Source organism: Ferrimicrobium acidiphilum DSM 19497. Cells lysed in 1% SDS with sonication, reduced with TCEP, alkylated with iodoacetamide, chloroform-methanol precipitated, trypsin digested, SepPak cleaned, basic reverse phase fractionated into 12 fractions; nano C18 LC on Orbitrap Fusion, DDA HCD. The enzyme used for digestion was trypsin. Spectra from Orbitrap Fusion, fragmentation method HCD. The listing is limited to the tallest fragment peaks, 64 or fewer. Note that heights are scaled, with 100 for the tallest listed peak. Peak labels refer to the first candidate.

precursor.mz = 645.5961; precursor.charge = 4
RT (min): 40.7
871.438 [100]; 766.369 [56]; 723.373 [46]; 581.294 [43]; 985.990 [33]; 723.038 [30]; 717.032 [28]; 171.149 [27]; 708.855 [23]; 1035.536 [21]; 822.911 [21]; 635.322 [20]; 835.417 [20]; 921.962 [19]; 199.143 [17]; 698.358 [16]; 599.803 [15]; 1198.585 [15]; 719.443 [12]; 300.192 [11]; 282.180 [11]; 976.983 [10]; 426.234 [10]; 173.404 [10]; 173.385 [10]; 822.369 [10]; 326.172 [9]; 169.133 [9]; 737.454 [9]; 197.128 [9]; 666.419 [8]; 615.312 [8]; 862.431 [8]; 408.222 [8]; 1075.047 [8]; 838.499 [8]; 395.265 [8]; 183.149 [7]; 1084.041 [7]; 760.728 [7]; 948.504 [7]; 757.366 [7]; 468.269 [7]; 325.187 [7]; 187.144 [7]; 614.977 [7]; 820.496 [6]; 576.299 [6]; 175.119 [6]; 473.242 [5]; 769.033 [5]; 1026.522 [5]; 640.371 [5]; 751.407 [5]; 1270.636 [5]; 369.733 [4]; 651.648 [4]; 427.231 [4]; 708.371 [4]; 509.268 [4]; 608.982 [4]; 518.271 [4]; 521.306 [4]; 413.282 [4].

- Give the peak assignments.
  y1 +R at 175.119 | y4 +VGH at 468.269 | y6 +TE at 698.358 | y7 +H at 835.417 | y8 +I at 948.504 | y9 +S at 1035.536 | y9(2+) at 518.271 | y10(2+) +Y at 599.803 | y11(2+) +A at 635.322 | y12(2+) +F at 708.855 | y13(2+) +D at 766.369 | y14(2+) +L at 822.911 | y15(2+) +P at 871.438 | y15(3+) at 581.294 | y16(2+) +T at 921.962 | y16(3+) at 614.977 | y18(2+) +GA at 985.990 | y20(3+) +PV at 723.038 | y21(3+) +L at 760.728 | b2 +VV at 199.143 | b3 +T at 300.192 | b7 at 666.419 | b8 +A at 737.454 | b9 +T at 838.499 | y9-18(2+) at 509.268 | y13-18(2+) at 757.366 | y15-18(2+) at 862.431 | y18-18(2+) at 976.983 | y19-18(2+) at 1026.522 | y20-18(2+) at 1075.047 | b3-18 at 282.180 | b4-18 at 395.265 | b8-18 at 719.443 | b9-18 at 820.496 | a2 at 171.149 | PV-28 internal at 169.133 | PV internal at 197.128 | PVGA internal at 325.187 | PLD internal at 326.172 | PVGAT internal at 426.234 | PLDF internal at 473.242 | y16(3+) 13C at 615.312 | y20(3+) 13C at 723.373

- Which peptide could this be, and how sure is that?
  VVTLPVGATPLDFAYSIHTEVGHR, probability 0.99

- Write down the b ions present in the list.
  b2, b3, b7, b8 and b9.

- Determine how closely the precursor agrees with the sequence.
  Using the theoretical m/z of 645.5959, one obtains an error of +0.4 ppm.

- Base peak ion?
  The annotation at m/z 871.438 is y15(2+), which stands for the last 15 residues (PLDFAYSIHTEVGHR), charge 2+.